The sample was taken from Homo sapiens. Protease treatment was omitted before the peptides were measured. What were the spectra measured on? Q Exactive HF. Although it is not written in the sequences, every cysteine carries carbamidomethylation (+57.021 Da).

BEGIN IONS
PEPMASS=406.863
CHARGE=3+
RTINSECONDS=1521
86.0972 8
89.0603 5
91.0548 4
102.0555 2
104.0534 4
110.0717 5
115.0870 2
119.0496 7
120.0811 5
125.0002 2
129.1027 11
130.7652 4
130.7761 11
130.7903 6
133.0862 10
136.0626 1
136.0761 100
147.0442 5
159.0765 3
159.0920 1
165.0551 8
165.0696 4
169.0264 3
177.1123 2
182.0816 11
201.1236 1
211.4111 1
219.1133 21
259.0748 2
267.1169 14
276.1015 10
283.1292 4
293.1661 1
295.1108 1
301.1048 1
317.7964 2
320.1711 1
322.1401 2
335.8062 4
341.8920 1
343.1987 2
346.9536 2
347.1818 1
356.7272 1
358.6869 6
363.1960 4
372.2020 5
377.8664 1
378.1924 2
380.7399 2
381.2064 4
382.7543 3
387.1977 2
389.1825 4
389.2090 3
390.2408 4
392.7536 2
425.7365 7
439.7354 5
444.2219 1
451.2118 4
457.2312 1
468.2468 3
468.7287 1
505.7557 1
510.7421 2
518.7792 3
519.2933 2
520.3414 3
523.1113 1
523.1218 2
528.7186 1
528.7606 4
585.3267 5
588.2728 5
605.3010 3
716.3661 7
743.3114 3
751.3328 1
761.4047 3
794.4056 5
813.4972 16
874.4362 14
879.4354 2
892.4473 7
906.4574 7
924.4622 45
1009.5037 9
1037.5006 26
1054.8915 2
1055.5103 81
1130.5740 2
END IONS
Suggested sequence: YMYRHKGTY [secure, 98%]
Theoretical neutral mass: 1217.5652 Da
Explained intensity: 57%
Cleavages seen: 8 of 8
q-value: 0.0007
Protein match: Glycophorin-C (GYPC, P04921)
Location: 83-91
Explained peaks:
* 104.0534 = immonium M
* 110.0717 = immonium H
* 136.0761 = immonium Y
* 159.0765 = GT internal
* 182.0816 = y1
* 267.1169 = a2
* 283.1292 = y2
* 295.1108 = b2
* 320.1711 = YR internal
* 322.1401 = y3-H2O
* 372.2020 = y6-H2O²⁺
* 381.2064 = y6²⁺
* 451.2118 = MYR internal
* 457.2312 = YRH internal
* 468.2468 = y4
* 468.7287 = b7²⁺
* 510.7421 = b8-NH3²⁺
* 585.3267 = YRHK internal
* 588.2728 = y5-NH3
* 605.3010 = y5
* 751.3328 = b5
* 761.4047 = y6
* 879.4354 = b6
* 906.4574 = y7-H2O
* 924.4622 = y7
* 1009.5037 = a8
* 1037.5006 = b8
* 1055.5103 = y8